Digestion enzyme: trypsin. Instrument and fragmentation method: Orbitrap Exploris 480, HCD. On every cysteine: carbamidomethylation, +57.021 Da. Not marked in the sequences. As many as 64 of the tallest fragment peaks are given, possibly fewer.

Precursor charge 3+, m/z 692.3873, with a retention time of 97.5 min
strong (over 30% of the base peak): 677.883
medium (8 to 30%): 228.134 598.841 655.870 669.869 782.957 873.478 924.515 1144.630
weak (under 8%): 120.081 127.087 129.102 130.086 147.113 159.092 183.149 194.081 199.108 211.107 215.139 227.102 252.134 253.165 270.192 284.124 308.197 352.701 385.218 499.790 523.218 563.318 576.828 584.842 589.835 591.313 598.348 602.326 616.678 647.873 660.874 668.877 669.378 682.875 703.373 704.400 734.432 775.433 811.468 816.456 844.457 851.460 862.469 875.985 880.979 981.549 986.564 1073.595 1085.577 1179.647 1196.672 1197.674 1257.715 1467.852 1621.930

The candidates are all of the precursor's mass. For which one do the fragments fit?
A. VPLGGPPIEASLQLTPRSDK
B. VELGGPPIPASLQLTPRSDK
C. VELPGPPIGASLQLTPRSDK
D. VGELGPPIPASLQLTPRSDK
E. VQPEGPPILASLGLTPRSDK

Option E.

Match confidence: 0.99
Annotated peaks:
129.102 y1-H2O+
130.086 y1-NH3+
147.113 y1+
211.107 b2-NH3+
228.134 b2+
252.134 GPP internal
284.124 PEG internal
308.197 PPI internal
591.313 PEGPPI internal
602.326 y5+
616.678 y18+++
703.373 y6+
734.432 y14++
782.957 y15++
811.468 y16++
816.456 y7+
873.478 y8+
875.985 y17++
924.515 y18++
986.564 y9+
1073.595 y10+
1144.630 y11+
1257.715 y12+
1467.852 y14+
1621.930 y16+